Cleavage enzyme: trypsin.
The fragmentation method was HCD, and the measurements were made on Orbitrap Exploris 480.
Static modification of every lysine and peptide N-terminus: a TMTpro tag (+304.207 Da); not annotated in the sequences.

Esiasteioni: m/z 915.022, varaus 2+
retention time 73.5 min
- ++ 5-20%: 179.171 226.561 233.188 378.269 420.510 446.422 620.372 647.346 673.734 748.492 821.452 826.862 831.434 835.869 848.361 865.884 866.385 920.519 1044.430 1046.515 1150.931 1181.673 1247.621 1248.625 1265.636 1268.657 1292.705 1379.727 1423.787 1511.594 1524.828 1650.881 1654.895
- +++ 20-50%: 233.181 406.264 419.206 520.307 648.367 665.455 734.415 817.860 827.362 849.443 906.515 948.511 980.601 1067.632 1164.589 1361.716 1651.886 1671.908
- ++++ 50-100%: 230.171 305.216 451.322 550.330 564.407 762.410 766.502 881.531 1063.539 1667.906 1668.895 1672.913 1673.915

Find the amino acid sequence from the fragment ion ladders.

The precursor appears at m/z 915.022 with charge 2+; its neutral mass is 1828.029 Da.

The y ladder begins at 19.018 (water plus a proton) and is read from the C-terminus:
y1 451.322: +432.304 = K(+304.21)
y2 564.407: +113.085 = L/I
y3 665.455: +101.048 = T
y4 766.502: +101.047 = T
y5 881.531: +115.029 = D
y6 980.601: +99.070 = V
y7 1067.632: +87.031 = S
y8 1181.673: +114.041 = N
y10 1423.787: +242.114 = possibly E + L/I, or N + Q
Remaining mass between the last y ion and MH+: 405.25 = T with the terminal +304.21

b series from the N-terminal end, starting value H+ (1.007):
b1 406.264: +405.257 = T with the terminal +304.21
b2 520.307: +114.043 = N
b3 648.367: +128.060 = Q
b4 762.410: +114.043 = N
b5 849.443: +87.033 = S
b6 948.511: +99.068 = V
b7 1063.539: +115.028 = D
b8 1164.589: +101.050 = T
b9 1265.636: +101.047 = T
Last b ion to MH+ minus water: 545.39 = possibly K(+304.21) + L/I

Result: TNQNSVDTTLK, 1828.019 Da (calculated). The masses do not tell L from I, so that choice is not read from the ladders.

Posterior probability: 0.99
Peak labels:
305.22: whole tag
378.27: a1
406.26: b1
451.32: y1
520.31: b2
564.41: y2
620.37: a3
648.37: b3
665.46: y3
734.42: a4
748.49: y4-H2O
762.41: b4
766.50: y4
821.45: a5
831.43: b5-H2O
849.44: b5
881.53: y5
906.52: precursor-NH3++
920.52: a6
948.51: b6
980.60: y6
1046.52: b7-NH3
1063.54: b7
1067.63: y7
1164.59: b8
1181.67: y8
1247.62: b9-H2O
1248.63: b9-H2O isotope
1265.64: b9
1292.71: y9-NH3
1423.79: y10